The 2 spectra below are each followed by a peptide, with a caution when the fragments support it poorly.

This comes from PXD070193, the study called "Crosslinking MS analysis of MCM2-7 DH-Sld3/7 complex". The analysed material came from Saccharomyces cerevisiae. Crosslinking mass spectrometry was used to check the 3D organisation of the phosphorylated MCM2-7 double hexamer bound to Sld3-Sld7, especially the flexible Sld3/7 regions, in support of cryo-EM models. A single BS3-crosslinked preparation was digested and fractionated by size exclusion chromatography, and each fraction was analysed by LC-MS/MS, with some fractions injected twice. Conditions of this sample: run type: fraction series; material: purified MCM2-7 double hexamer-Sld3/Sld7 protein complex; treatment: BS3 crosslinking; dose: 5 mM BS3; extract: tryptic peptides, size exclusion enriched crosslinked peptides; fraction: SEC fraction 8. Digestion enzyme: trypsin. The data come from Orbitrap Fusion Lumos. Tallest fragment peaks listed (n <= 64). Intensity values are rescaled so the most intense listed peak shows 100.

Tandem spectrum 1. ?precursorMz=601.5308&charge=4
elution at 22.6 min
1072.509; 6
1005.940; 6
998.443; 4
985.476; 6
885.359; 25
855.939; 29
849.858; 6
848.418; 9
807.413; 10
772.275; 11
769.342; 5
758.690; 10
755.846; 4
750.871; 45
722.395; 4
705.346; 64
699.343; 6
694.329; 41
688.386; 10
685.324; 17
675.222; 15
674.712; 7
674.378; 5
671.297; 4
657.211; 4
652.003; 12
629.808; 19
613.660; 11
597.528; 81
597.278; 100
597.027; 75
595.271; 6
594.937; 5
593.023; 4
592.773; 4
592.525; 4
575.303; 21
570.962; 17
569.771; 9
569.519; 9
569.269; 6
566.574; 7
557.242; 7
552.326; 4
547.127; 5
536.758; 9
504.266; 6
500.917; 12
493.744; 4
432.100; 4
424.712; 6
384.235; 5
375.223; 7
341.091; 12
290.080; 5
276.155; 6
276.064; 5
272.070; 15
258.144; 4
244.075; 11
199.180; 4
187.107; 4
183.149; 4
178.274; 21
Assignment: EC(cam)C(cam)DKPLLEK(cm)SHC(cam)IAEVEK - 75%; alternatively other - 25%
Assignments: 276.16 (y2) | 375.22 (y3) | 504.27 (y4) | 575.30 (y5) | 688.39 (y6) | 848.42 (y7) | 424.71 (y7++) | 985.48 (y8) | 1072.51 (y9) | 536.76 (y9++) | 629.81 (y10++) | 694.33 (y11++) | 750.87 (y12++) | 500.92 (y12+++) | 807.41 (y13++) | 855.94 (y14++) | 570.96 (y14+++) | 613.66 (y15+++) | 652.00 (y16+++) | 705.35 (y17+++) | 758.69 (y18+++) | 569.27 (y18++++) | 290.08 (b2) | 258.14 (y2-H2O) | 685.32 (y11-H2O++) | 272.07 (b2-H2O) | 432.10 (b3-H2O) | 547.13 (b4-H2O) | 675.22 (b5-H2O) | 772.28 (b6-H2O) | 885.36 (b7-H2O) | 998.44 (b8-H2O) | 769.34 (b12-H2O++) | 1005.94 (b16-H2O++) | 597.03 (prec-H2O++++) | 597.28 (prec-NH3++++) | 276.06 (internal-C(cam)D) | 569.52 (y18++++ 13C) | 569.77 (y18++++ 13C2) | 597.53 (prec-NH3++++ 13C)

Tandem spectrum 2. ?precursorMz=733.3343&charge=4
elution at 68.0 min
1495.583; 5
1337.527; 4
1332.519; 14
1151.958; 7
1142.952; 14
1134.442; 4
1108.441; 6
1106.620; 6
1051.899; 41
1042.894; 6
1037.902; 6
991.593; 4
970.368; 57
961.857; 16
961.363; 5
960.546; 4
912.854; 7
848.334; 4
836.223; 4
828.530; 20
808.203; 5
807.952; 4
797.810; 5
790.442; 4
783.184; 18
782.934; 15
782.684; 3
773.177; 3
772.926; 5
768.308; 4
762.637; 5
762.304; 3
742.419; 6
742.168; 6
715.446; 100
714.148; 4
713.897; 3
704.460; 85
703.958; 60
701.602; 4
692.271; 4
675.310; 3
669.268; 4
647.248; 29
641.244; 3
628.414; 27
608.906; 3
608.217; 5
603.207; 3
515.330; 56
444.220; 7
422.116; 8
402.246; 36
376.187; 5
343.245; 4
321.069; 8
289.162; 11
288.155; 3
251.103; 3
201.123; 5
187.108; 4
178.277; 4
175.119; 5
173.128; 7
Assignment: C(cam)C(cam)TK(cm)PESERMPC(cam)TEDYLSLILNR - 75%; alternatively other - 25%
Assignments: 175.12 (y1) | 289.16 (y2) | 402.25 (y3) | 515.33 (y4) | 628.41 (y5) | 715.45 (y6) | 828.53 (y7) | 991.59 (y8) | 1106.62 (y9) | 321.07 (b2) | 422.12 (b3) | 608.22 (b4) | 1337.53 (b10) | 669.27 (b10++) | 797.81 (b12++) | 848.33 (b13++) | 912.85 (b14++) | 608.91 (b14+++) | 970.37 (b15++) | 647.25 (b15+++) | 1051.90 (b16++) | 701.60 (b16+++) | 1108.44 (b17++) | 1151.96 (b18++) | 768.31 (b18+++) | 961.36 (b15-H2O++) | 961.86 (b15-NH3++) | 1042.89 (b16-H2O++) | 1142.95 (b18-H2O++) | 173.13 (internal-LS-CO) | 201.12 (internal-LS) | 288.16 (internal-TK(cm)) | 603.21 (internal-PC(cam)TED)